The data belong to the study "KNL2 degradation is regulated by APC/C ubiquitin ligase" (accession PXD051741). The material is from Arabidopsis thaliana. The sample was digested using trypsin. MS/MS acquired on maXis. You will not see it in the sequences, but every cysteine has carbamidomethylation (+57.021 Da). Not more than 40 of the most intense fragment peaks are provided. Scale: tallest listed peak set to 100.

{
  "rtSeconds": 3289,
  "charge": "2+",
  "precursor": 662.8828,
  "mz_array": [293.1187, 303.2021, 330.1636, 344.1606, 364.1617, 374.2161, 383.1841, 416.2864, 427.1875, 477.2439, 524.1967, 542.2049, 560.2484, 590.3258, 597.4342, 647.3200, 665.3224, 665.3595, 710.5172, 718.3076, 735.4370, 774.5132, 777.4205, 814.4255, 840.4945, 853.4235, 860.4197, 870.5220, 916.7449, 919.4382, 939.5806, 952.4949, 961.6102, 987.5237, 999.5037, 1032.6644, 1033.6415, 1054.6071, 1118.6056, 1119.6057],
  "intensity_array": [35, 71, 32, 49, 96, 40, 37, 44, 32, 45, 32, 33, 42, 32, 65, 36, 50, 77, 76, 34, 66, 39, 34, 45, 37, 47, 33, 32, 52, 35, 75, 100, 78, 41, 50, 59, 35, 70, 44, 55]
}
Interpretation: [Delta:H(2)C(2)]-EHALLAFTLGVK
Conf.: medium
Measured neutral mass: 1323.751 Da
Ions assigned: 364.1617 -> b3, 961.6102 -> y9, 303.2021 -> y3, 735.4370 -> y7, 477.2439 -> b4, 416.2864 -> y4, 293.1187 -> b2, 590.3258 -> b5